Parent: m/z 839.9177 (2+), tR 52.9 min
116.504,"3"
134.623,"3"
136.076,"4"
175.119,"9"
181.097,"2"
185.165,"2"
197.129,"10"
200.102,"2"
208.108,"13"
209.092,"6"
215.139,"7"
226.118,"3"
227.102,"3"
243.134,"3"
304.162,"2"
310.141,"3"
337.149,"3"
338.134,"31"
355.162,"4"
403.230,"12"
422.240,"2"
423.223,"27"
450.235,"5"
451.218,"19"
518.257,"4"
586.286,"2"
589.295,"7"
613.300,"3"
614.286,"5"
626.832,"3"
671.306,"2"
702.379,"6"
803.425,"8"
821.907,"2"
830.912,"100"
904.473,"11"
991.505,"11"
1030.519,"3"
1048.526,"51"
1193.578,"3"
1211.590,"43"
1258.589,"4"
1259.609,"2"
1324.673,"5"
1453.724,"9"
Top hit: QPEIYGSTTLADVER
Certainty: 99%
Competing matches: n/a
Modified residues: none
Monoisotopic mass: 1677.8210 Da
Error: -0.1 ppm
Intensity explained: 89%
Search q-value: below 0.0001
Neutral mass: 1677.821 Da
Stretches of unproven order: Q1-P2
Assignments: 136.076 Imm-Y, 175.119 y1, 197.129 int TL-H2O, 208.108 b2-H2O, 209.092 b2-NH3, 215.139 int TL, 226.118 b2, 227.102 int PE, 243.134 int EI, 304.162 y2, 337.149 b3-H2O, 338.134 b3-NH3, 355.162 b3, 403.230 y3, 450.235 b4-H2O, 451.218 b4-NH3, 518.257 y4, 589.295 y5, 613.300 b5-H2O, 614.286 b5-NH3, 671.306 b6-NH3, 702.379 y6, 803.425 y7, 830.912 precursor-H2O²⁺, 904.473 y8, 991.505 y9, 1030.519 y10-H2O, 1048.526 y10, 1193.578 y11-H2O, 1211.590 y11, 1258.589 b12-H2O, 1324.673 y12, 1453.724 y13

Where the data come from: The sample derives from Paracoccus denitrificans SD1. Recorded for this sample: material: cells. Digestion of the proteins employed trypsin. Acquisition details: instrument Orbitrap Exploris 480, fragmentation HCD.